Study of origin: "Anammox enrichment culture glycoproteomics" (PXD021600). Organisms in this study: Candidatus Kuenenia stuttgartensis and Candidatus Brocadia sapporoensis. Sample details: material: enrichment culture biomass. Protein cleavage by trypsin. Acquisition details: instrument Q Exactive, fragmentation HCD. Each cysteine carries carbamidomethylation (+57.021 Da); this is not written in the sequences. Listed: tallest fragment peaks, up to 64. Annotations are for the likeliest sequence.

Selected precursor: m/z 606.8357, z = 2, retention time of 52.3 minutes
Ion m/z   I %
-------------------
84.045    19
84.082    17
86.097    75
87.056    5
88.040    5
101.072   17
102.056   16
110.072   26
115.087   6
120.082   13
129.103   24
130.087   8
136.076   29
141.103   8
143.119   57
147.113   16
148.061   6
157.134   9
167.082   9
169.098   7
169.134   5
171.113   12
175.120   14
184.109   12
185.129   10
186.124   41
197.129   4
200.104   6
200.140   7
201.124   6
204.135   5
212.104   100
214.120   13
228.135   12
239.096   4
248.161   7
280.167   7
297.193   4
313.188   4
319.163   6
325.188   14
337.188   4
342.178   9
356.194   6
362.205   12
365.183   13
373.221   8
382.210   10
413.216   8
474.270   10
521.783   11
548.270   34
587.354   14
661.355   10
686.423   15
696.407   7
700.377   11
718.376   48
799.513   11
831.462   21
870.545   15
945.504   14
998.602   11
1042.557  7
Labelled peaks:
147.113  y1 +K
248.161  y2 +T
362.205  y3 +N
548.270  y5 +GE
661.355  y6 +I
718.376  y7 +G
831.462  y8 +I
945.504  y9 +N
1042.557  y10 +P
521.783  y10²⁺
171.113  b2 +GI
382.210  b4 +PN
129.103  y1-H2O
130.087  y1-NH3
365.183  b4-NH3
143.119  a2
228.135  int(GIG)
325.188  int(IPN)
84.045  imm E-H2O
84.082  imm K-NH3
86.097  imm L/I
87.056  imm N
102.056  imm E
Assignment: GIPNIGIGENTK
Reliability: 99%
PTMs: none; Chemical formula: C52H89N15O18; Calculated mass: 1211.6510 Da; Precursor error: +4.8 ppm; Matched intensity: 47%; Bond coverage: 9 of 11; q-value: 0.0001; Protein: Glucose-1-phosphate adenylyltransferase (glgC, Q1PUT0); Location: 362-373